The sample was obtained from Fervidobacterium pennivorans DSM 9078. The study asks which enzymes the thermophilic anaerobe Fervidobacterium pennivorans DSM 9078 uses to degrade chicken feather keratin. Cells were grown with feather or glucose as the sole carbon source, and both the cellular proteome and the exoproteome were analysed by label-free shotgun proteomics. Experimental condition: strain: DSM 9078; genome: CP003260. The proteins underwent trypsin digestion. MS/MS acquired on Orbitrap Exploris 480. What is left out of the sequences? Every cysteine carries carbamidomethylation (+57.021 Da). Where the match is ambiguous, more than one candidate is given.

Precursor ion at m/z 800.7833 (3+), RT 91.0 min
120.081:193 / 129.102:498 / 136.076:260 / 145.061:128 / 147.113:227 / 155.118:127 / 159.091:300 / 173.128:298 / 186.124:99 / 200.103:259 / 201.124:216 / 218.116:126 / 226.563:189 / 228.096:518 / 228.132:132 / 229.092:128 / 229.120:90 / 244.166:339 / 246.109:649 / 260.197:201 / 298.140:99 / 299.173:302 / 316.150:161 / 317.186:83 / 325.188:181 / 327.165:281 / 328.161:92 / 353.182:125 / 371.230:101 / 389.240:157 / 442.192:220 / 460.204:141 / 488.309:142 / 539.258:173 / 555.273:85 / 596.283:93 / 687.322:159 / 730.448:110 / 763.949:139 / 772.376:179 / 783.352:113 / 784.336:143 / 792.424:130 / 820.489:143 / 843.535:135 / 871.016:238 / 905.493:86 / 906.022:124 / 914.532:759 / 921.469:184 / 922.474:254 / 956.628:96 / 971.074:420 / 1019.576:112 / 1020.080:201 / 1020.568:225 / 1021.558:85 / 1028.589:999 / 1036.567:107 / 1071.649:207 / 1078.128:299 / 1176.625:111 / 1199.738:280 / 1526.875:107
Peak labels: y1 = 147.113, y2 = 260.197, y3 = 389.240, y4 = 488.309, y6 = 730.448, y7 = 843.535, y9 = 1071.649, y10 = 1199.738, y13 2+ = 763.949, y14 2+ = 820.489, y15 2+ = 871.016, y16 2+ = 914.532, y17 2+ = 971.074, y18 2+ = 1028.589, y19 2+ = 1078.128, b2 = 145.061, b3 = 246.109, b5 = 460.204, y1-H2O = 129.102, y3-H2O = 371.230, y16-NH3 2+ = 906.022, y18-H2O 2+ = 1019.576, y18-NH3 2+ = 1020.080, b3-H2O = 228.096, b4-H2O = 327.165, b5-H2O = 442.192, b6-H2O = 555.273, a3 = 218.116, int(TV-CO) = 173.128, int(TV) = 201.124, int(NN) = 229.092, int(DL) = 229.120, int(TVD-H2O) = 298.140, int(TVD) = 316.150, int(NNV) = 328.161
ID: SGTVDLSTLNNVKDILNKVELK
Posterior probability: 99%
Modifications: none
Elemental formula: C104H182N28O36
Theoretical neutral mass: 2399.3272 Da
Precursor mass error: +0.4 ppm
Share of listed intensity explained: 64%
Bonds covered: 16 of 21
Organism: Fervidobacterium pennivorans
Order not shown by the fragments: S1-G2, N10-V12, D14-I15, N17-K18